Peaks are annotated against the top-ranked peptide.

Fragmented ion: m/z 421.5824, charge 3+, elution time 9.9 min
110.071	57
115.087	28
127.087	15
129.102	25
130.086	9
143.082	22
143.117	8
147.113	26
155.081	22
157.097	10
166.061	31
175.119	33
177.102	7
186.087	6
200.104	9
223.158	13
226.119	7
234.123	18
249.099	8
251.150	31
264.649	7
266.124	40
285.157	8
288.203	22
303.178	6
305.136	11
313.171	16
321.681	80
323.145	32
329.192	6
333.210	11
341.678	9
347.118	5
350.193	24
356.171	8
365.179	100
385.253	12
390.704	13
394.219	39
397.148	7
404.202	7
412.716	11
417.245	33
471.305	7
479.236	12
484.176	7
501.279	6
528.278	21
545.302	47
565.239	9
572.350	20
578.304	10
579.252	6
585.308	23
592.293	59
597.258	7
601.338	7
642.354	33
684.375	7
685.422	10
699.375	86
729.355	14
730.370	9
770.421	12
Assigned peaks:
y1+ 175.12
y4+ 471.31
y5+ 572.35
b4+ 479.24
b5+ 578.30
imm H 110.07
Proposed peptide: HNVQVLTAKPR (probable)
Formula: C55H95N19O15
Intensity explained: 11%
Protein: Chondroitin sulfate proteoglycan 4 (CSPG4, F1MY84)
Measured neutral mass: 1261.725 Da
Residues whose order the peaks leave open: H1-Q4, A8-P10
Looks chimeric with: AAGPQEIR, charge 2, m/z 421.23; its peaks: b2+ 143.08, b3+ 200.10, y2+ 288.20, y3+ 417.25, y4+ 545.30, y5+ 642.35, y6+ 699.38

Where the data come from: In terms of species, the sample is from Bos taurus. Sample conditions: strain: Holstein; material: rumen epithelium. Digestion was done with trypsin. Data were collected with HCD fragmentation on Q Exactive HF.